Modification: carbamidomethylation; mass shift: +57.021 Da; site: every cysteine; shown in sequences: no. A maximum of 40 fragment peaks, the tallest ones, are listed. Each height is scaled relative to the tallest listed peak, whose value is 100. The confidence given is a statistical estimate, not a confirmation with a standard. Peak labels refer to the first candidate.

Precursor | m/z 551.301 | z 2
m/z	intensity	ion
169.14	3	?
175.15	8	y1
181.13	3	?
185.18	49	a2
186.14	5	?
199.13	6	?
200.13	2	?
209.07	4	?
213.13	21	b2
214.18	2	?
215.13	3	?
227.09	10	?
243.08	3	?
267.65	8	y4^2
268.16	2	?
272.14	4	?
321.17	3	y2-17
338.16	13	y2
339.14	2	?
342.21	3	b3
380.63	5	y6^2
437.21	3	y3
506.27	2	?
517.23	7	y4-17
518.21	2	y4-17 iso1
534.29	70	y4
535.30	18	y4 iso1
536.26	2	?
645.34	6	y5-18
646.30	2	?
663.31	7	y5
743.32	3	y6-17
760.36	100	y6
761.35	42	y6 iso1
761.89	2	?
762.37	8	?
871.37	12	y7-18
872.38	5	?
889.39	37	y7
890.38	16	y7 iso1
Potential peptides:
* VIEPEPVYR (secure)
Modifications: none | Calculated mass: 1100.5866 Da | Bond coverage: 7 of 8 | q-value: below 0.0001 | Precursor neutral mass: 1100.587 Da

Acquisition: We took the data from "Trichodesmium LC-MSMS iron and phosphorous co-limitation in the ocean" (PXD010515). Organism(s): Trichodesmium erythraeum IMS101. Sample conditions: strain: IMS101. Cleaved with trypsin. Tandem mass spectra were obtained on Orbitrap Fusion. MS2 resolution: low (0.5 m/z tolerance).